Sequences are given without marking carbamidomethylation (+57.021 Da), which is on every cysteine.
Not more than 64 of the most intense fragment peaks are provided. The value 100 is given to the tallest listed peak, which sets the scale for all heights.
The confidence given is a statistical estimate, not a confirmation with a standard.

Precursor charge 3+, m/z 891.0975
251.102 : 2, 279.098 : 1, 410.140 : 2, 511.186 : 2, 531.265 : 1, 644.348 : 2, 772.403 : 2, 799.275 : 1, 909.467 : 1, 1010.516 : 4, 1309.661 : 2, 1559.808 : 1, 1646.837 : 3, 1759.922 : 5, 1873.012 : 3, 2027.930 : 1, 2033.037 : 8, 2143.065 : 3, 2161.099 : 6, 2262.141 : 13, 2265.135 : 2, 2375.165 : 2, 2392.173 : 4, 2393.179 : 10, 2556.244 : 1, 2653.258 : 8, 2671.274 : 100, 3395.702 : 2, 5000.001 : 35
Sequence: DYMTQCILSHILADTHQINQNR
Posterior probability: 98%
Modifications: only the fixed ones
Chemical formula: C112H179N35O37S2
Calculated monoisotopic mass: 2670.2643 Da
Precursor error: +2.4 ppm
Cleavages seen: 15 of 21
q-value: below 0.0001
Precursor neutral mass: 2670.271 Da
Order taken from the database: H10-I11, L12-D14, N19-R22
Interpreted peaks:
- 251.102: a2
- 279.098: b2
- 410.140: b3
- 511.186: b4
- 531.265: y4
- 644.348: y5
- 772.403: y6
- 799.275: b6
- 909.467: y7
- 1010.516: y8
- 1309.661: y11
- 1559.808: y13
- 1646.837: y14
- 1759.922: y15
- 1873.012: y16
- 2027.930: b17
- 2033.037: y17
- 2143.065: y18-H2O
- 2161.099: y18
- 2262.141: y19
- 2375.165: y20-H2O
- 2393.179: y20
- 2556.244: y21
- 2671.274: precursor

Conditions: This one is from Adineta vaga. The sample: material: whole animal soluble protein extract. The digesting enzyme was trypsin. Measured on timsTOF Pro.